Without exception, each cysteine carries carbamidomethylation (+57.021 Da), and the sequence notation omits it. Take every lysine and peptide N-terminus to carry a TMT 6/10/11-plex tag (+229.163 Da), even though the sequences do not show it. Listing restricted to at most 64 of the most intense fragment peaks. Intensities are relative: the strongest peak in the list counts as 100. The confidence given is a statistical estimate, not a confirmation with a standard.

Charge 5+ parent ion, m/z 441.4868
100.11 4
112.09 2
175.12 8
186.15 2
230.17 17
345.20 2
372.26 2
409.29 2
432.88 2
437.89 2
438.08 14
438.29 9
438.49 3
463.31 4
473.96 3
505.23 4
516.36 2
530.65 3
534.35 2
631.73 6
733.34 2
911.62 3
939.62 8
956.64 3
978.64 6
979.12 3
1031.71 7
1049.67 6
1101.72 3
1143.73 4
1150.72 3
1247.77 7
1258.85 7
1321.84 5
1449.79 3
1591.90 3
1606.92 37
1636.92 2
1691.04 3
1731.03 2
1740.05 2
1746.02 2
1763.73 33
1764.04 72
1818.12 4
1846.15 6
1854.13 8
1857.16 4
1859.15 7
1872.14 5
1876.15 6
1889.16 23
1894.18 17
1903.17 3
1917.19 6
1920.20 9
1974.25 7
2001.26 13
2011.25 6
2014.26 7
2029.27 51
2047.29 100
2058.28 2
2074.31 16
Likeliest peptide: GKVGRPTASKASK
Certainty: 90%
Other possibilities: -
Calculated monoisotopic mass: 2202.3984 Da; Backbone bonds with an ion: 7 of 12; Protein's organism: Homo sapiens; Precursor neutral mass: 2202.398 Da
Peak labels: 230.17 -> tag ion; 438.08 -> prec-NH3^5; 438.29 -> prec-NH3^5 iso1; 939.62 -> b5-NH3; 1247.77 -> y8; 1049.67 -> y6; 978.64 -> y5; 463.31 -> y2; 1150.72 -> y7; 438.49 -> prec-NH3^5 iso2; 956.64 -> b5; 534.35 -> y3; 437.89 -> prec-H2O^5; 372.26 -> b3++; 112.09 -> imm(R-NH3)

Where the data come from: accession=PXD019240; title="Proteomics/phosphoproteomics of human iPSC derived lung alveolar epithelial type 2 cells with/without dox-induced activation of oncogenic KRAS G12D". The sample derives from Homo sapiens. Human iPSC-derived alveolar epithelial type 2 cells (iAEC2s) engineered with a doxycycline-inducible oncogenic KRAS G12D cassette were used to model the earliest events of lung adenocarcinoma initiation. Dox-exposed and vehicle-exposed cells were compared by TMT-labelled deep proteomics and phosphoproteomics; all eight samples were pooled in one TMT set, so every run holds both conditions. Sample details: strain: iPSC line with NKX2-1 GFP and SFTPC tdTomato reporters; material: iPSC-derived alveolar epithelial type 2 cells; genotype: doxycycline-inducible KRAS G12D in AAVS1; extract: whole proteome; tmt mix: doxycycline vs vehicle. Digestion of the proteins employed trypsin. These spectra were measured on Q Exactive HF-X. Note that fragments of known charge are reported as if singly charged.